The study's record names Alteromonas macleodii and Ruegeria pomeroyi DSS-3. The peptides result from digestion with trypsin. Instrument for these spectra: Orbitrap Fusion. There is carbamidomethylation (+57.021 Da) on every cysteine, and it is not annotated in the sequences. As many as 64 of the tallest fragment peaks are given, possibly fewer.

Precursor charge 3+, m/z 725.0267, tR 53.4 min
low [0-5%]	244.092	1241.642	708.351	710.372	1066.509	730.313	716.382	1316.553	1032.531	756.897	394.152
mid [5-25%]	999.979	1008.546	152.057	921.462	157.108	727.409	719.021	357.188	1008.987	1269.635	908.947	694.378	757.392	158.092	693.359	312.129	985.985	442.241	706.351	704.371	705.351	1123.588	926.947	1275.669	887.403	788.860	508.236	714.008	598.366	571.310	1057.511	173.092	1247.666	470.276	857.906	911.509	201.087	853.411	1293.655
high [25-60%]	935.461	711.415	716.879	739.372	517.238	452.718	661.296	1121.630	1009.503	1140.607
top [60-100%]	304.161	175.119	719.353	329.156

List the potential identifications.
- RAELKEIANDESRPMEER	99%

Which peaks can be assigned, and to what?
304.161 (y2), 175.119 (y1), 719.353 (precursor-17^3), 935.461 (b16^2), 517.238 (y8^2), 452.718 (y7^2), 661.296 (y5), 1140.607 (b10), 999.979 (b17^2), 1008.546 (b9-17), 157.108 (y1-18), 727.409 (b6), 719.021 (precursor-18^3), 357.188 (b3), 1008.987 (y17^2), 1269.635 (b11), 908.947 (y15^2), 158.092 (y1-17), 926.947 (b16-17^2), 887.403 (y7-17), 508.236 (y8-18^2), 598.366 (b5), 173.092 (internal-AE-28), 470.276 (b4), 201.087 (internal-AE), 1241.642 (a11), 1316.553 (y11-17), 756.897 (b13^2)

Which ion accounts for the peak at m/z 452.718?
mz=452.718; ion=y7^2; description=the last 7 residues (SRPMEER), charge 2+

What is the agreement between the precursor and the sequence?
The expected m/z is 725.0271, making the error -0.5 ppm.

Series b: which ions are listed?
b3, b4, b5, b6, b10, b11, b13, b16 and b17.